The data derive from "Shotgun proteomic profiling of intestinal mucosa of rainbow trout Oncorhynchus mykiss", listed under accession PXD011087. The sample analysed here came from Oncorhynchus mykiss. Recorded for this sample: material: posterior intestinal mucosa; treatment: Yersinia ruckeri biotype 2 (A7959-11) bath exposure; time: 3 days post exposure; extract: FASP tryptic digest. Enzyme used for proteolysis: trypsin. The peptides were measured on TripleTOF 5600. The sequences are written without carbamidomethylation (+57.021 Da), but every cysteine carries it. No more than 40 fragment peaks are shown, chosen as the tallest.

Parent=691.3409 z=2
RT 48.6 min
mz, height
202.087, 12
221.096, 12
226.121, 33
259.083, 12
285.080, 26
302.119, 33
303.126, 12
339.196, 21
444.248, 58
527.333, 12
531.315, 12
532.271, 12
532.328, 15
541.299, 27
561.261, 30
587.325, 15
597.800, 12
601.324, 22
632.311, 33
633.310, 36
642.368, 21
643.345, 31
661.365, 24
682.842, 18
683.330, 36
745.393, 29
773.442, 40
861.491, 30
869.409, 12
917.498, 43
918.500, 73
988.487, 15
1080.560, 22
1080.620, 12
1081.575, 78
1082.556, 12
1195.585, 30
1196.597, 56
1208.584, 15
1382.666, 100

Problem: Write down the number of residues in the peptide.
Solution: The peptide has 11 residues.

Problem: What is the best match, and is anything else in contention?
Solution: WDYGSLEEVKR
Estimated confidence: very strong, 99%

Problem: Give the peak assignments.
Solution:
917.498 → y8
773.442 → y6
643.345 → y5-NH3
1195.585 → y10
1080.560 → y9
532.271 → y9-NH3^2
531.315 → y4

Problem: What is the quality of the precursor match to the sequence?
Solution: From the calculated m/z, 691.3410, an error of -0.1 ppm follows.

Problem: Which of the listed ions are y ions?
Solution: y4, y6, y8, y9 and y10.